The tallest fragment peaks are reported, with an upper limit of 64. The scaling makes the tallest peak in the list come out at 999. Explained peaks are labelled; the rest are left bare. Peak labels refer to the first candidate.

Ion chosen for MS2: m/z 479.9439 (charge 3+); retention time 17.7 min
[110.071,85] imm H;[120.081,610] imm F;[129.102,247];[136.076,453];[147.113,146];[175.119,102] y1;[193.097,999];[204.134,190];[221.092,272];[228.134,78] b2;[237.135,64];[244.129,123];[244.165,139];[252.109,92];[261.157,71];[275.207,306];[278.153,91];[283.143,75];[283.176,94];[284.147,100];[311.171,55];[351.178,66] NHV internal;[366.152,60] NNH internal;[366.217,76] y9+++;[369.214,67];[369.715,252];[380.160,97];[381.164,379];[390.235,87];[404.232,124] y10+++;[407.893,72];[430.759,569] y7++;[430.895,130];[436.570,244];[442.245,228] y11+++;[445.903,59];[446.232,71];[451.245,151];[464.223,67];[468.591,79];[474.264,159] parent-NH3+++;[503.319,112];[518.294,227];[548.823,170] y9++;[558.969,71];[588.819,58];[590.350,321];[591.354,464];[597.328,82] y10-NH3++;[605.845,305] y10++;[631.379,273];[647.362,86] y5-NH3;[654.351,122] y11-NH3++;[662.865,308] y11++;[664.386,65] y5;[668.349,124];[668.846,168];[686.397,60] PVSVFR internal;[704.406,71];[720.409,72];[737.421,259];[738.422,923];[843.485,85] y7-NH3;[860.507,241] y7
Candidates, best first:
- INNHVPVSVFRR: 90%
Elemental formula: C64H104N22O16; Theoretical neutral mass: 1436.8001 Da; Share of listed intensity explained: 30%; Bond coverage: 6 of 11; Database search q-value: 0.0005; Protein's organism: Akkermansia muciniphila; Residues the ladder does not order: H4-V5, P6-V7, S8-R11
Probably co-isolated: GYFSIDKK [z=2] - 147.113 -> y1, 221.092 -> b2, 275.207 -> y2, 390.235 -> y3, 503.319 -> y4, 590.350 -> y5, 737.421 -> y6

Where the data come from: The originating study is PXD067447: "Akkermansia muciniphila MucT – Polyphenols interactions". Species: Akkermansia muciniphila ATCC BAA-835. The sample: strain: MucT (ATCC BAA-835); material: cells; medium: basal medium; treatment: vehicle control; time: 12 h. enzyme=trypsin. Which instrument and fragmentation? Orbitrap Exploris 480 and HCD.